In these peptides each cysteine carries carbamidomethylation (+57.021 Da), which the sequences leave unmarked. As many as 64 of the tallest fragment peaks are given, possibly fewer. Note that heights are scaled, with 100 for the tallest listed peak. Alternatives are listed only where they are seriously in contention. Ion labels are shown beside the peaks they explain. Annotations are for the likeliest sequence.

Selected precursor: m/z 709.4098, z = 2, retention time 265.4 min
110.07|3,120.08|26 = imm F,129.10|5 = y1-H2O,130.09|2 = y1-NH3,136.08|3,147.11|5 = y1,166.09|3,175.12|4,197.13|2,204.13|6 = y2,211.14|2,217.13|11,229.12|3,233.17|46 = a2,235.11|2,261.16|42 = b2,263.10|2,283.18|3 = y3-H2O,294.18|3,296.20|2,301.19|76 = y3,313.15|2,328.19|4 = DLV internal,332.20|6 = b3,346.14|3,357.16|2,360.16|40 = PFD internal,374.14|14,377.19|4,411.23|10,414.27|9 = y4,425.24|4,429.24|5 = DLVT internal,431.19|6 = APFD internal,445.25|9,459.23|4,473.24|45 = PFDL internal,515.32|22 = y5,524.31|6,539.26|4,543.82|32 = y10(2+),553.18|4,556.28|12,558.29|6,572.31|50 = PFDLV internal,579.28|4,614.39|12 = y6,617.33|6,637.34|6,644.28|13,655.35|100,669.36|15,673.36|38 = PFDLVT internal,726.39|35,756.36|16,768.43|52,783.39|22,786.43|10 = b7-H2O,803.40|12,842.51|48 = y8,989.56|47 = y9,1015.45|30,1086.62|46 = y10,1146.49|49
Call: FLAPFDLVTIPGK
Reliability: 0.99
Alternative assignments: none close
Formula: C70H108N14O17
Monoisotopic mass: 1416.8017 Da
Intensity explained: 57%
Bond coverage: 10 of 12
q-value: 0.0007
Neutral mass: 1416.805 Da
Stretches of unproven order: F1-L2, D6-L7

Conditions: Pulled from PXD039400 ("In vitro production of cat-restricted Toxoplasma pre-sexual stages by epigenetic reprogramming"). The study's record names Homo sapiens and Toxoplasma gondii RH. Conditions of this sample: strain: RH AP2XII-1 mAID / AP2XI-2 mAID; material: infected human foreskin fibroblast cells; genotype: AP2XII-1 and AP2XI-2 conditional double knockdown (auxin-inducible degron); treatment: indole-3-acetic acid (AP2 depletion); time: 48 h; medium: DMEM with 10% fetal bovine serum. Digest: trypsin. Instrument: Q Exactive HF.